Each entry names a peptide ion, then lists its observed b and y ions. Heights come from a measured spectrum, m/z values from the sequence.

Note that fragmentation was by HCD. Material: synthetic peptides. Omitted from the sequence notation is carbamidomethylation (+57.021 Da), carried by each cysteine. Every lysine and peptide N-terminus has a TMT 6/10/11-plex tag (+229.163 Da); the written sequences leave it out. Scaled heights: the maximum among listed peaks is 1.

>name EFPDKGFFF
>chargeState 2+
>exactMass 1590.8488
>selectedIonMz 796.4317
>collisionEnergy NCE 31
|m/z|RA|ion|
|:-:|:-:|:-:|
|166.086|0.08|y1|
|313.155|0.10|y2|
|359.213|0.61|b1|
|506.281|0.53|b2|
|538.313|0.24|b5^2|
|566.824|0.24|b6^2|
|617.329|0.06|y8^2|
|640.358|0.78|b7^2|
|713.892|0.98|b8^2|
|718.361|0.97|b4|
|874.502|1.00|y5|
|989.529|0.09|y6|
|1086.582|0.94|y7|
|1233.651|0.52|y8|
//

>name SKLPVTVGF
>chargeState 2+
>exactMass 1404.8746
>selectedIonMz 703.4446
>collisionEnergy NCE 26
|m/z|RA|ion|
|:-:|:-:|:-:|
|166.086|0.02|y1|
|223.108|0.04|y2|
|317.202|0.02|b1|
|322.176|0.02|y3|
|423.224|0.02|y4|
|442.802|0.02|b4^2|
|492.336|0.35|b5^2|
|542.860|0.65|b6^2|
|592.394|1.00|b7^2|
|619.345|0.08|y6|
|620.905|0.50|b8^2|
|674.460|0.03|b2|
|732.429|0.02|y7|
|787.544|0.12|b3|
|983.665|0.08|b5|
|1084.713|0.05|b6|
//

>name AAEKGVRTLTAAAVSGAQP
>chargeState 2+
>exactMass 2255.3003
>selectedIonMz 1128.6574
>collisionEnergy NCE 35
|m/z|RA|ion|
|:-:|:-:|:-:|
|116.071|0.06|y1|
|244.129|0.03|y2|
|301.207|0.07|b1|
|315.166|0.03|y3|
|372.244|0.05|b2|
|501.287|0.06|b3|
|692.937|0.03|b9^2|
|743.461|0.10|b10^2|
|778.980|0.12|b11^2|
|814.498|0.35|b12^2|
|850.017|0.63|b13^2|
|858.545|0.06|b4|
|899.551|0.38|b14^2|
|915.566|0.03|b5|
|943.067|0.26|b15^2|
|971.578|0.67|b16^2|
|1007.096|0.80|b17^2|
|1014.635|0.04|b6|
|1071.126|1.00|b18^2|
|1398.770|0.03|y15|
|1798.095|0.04|b14|
//

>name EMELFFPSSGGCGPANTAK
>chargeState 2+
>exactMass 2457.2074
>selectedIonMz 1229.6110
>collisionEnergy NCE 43
|m/z|RA|ion|
|:-:|:-:|:-:|
|359.213|0.41|b1|
|376.276|0.22|y1|
|447.313|0.13|y2|
|490.253|0.25|b2|
|548.361|0.10|y3|
|619.296|1.00|b3|
|662.403|0.07|y4|
|732.380|0.53|b4|
|830.493|0.05|y6|
|879.448|0.28|b5|
|887.515|0.07|y7|
|1026.517|0.07|b6|
|1047.545|0.02|y8|
|1104.567|0.02|y9|
|1161.588|0.02|y10|
|1248.620|0.01|y11|
|1432.705|0.03|y13|
//

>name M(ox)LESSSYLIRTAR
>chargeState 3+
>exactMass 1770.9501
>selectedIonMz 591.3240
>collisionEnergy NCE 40
|m/z|RA|ion|
|:-:|:-:|:-:|
|175.119|1.00|y1|
|246.156|0.13|y2|
|252.156|0.03|y4^2|
|308.698|0.04|y5^2|
|347.204|0.34|y3|
|365.240|0.25|y6^2|
|377.206|0.13|b1|
|446.772|0.11|y7^2|
|490.290|0.24|b2|
|503.305|0.04|y4|
|533.804|0.18|y9^2|
|577.320|0.36|y10^2|
|616.389|0.06|y5|
|619.332|0.10|b3|
|641.841|0.24|y11^2|
|698.383|0.36|y12^2|
|706.364|0.10|b4|
|793.396|0.03|b5|
|799.427|0.11|b12^2|
|880.428|0.07|b6|
|892.536|0.04|y7|
|1153.632|0.05|y10|
|1282.675|0.02|y11|
|1395.759|0.03|y12|
//

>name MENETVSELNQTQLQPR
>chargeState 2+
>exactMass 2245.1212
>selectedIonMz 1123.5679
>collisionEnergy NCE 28
|m/z|RA|ion|
|:-:|:-:|:-:|
|272.172|0.65|y2|
|361.211|0.39|b1|
|400.230|0.20|y3|
|490.253|0.54|b2|
|513.314|0.17|y4|
|641.373|0.30|y5|
|733.339|0.65|b4|
|742.421|0.30|y6|
|834.386|0.70|b5|
|933.455|1.00|b6|
|984.522|0.33|y8|
|1020.487|0.20|b7|
|1097.606|0.37|y9|
|1149.530|0.50|b8|
|1226.649|0.28|y10|
|1262.614|0.46|b9|
|1313.681|0.78|y11|
|1376.656|0.20|b10|
|1412.749|0.30|y12|
|1513.797|0.37|y13|
//

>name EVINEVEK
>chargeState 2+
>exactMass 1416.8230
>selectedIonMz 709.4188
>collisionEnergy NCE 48
|m/z|RA|ion|
|:-:|:-:|:-:|
|359.213|1.00|b1|
|376.276|0.18|y1|
|458.281|0.41|b2|
|505.318|0.11|y2|
|571.365|0.12|b3|
|604.387|0.04|y3|
|685.408|0.14|b4|
|733.429|0.02|y4|
|814.451|0.08|b5|
|847.472|0.03|y5|
|960.556|0.01|y6|
//

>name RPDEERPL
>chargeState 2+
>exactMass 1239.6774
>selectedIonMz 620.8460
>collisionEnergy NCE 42
|m/z|RA|ion|
|:-:|:-:|:-:|
|229.155|1.00|y2|
|385.256|0.20|y3|
|386.271|0.57|b1|
|506.772|0.25|b6^2|
|514.298|0.45|y4|
|598.351|0.55|b3|
|643.341|0.45|y5|
|727.394|0.17|b4|
|855.421|0.85|y7|
|856.436|0.74|b5|
//

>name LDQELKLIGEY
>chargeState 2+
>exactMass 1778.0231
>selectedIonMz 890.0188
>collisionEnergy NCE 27
|m/z|RA|ion|
|:-:|:-:|:-:|
|343.254|0.08|b1|
|458.281|0.37|b2|
|481.229|0.02|y4|
|586.340|0.05|b3|
|593.366|0.23|b6^2|
|649.908|0.41|b7^2|
|706.450|1.00|b8^2|
|715.382|0.13|b4|
|734.961|0.20|b9^2|
|799.482|0.73|b10^2|
|828.466|0.06|b5|
|951.571|0.09|y6|
|1064.655|0.09|y7|
|1185.724|0.05|b6|
|1193.698|0.04|y8|
|1298.808|0.02|b7|
|1321.756|0.24|y9|
|1436.783|0.09|y10|
//

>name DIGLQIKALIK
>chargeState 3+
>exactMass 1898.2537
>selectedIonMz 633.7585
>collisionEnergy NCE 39
|m/z|RA|ion|
|:-:|:-:|:-:|
|345.197|0.95|b1|
|376.276|1.00|y1|
|458.281|0.31|b2|
|489.360|0.57|y2|
|515.303|0.33|b3|
|515.873|0.42|y5^2|
|572.415|0.36|y6^2|
|602.444|0.51|y3|
|613.897|0.89|b7^2|
|628.387|0.60|b4|
|636.444|0.36|y7^2|
|649.416|0.69|b8^2|
|673.481|0.67|y4|
|692.986|0.20|y8^2|
|705.958|0.78|b9^2|
|721.497|0.58|y9^2|
|756.445|0.55|b5|
|762.500|0.44|b10^2|
|778.039|0.66|y10^2|
|869.529|0.23|b6|
|1030.739|0.14|y5|
|1143.823|0.05|y6|
//